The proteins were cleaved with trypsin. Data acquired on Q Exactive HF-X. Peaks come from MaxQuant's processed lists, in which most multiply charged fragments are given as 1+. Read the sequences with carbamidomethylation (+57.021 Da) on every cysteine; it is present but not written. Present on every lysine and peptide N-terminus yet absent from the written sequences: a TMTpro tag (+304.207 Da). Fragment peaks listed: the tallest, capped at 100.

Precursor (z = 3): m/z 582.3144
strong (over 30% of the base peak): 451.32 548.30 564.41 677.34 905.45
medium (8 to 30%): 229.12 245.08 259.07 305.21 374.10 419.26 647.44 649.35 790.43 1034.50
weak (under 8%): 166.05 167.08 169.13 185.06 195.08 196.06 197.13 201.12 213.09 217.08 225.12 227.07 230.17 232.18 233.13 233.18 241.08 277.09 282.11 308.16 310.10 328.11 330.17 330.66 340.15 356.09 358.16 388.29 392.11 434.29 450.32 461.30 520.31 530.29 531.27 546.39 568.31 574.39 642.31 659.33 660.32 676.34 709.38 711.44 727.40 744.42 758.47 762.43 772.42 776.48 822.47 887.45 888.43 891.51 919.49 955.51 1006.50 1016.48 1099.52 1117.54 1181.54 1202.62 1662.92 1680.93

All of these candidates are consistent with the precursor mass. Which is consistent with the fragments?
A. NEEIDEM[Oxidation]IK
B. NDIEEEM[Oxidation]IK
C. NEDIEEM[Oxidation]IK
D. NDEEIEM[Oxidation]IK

Answer: A

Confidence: secure, 99%
Annotation:
- int. ID-CO, 201.12
- int. DE-CO, 217.08
- int. DE-H2O, 227.07
- int. ID, 229.12
- int. DE, 245.08
- int. EM[Oxidation]-H2O, 259.07
- int. EM[Oxidation], 277.09
- whole tag, 305.21
- int. EID-H2O, 340.15
- int. EID, 358.16
- int. DEM[Oxidation]-H2O, 374.10
- int. DEM[Oxidation], 392.11
- b(1), 419.26
- y(1)-NH3, 434.29
- y(1), 451.32
- a(2), 520.31
- b(2)-H2O, 530.29
- b(2)-NH3, 531.27
- y(2)-H2O, 546.39
- b(2), 548.30
- y(2), 564.41
- y(3)-CH4SO, 647.44
- a(3), 649.35
- b(3)-H2O, 659.33
- b(3)-NH3, 660.32
- b(3), 677.34
- y(3), 711.44
- a(4), 762.43
- b(4)-H2O, 772.42
- y(4)-CH4SO, 776.48
- b(4), 790.43
- y(4)-H2O, 822.47
- b(5)-H2O, 887.45
- b(5)-NH3, 888.43
- y(5)-CH4SO, 891.51
- b(5), 905.45
- y(5), 955.51
- a(6), 1006.50
- b(6)-H2O, 1016.48
- b(6), 1034.50
- b(7)-CH4SO, 1117.54
- b(7), 1181.54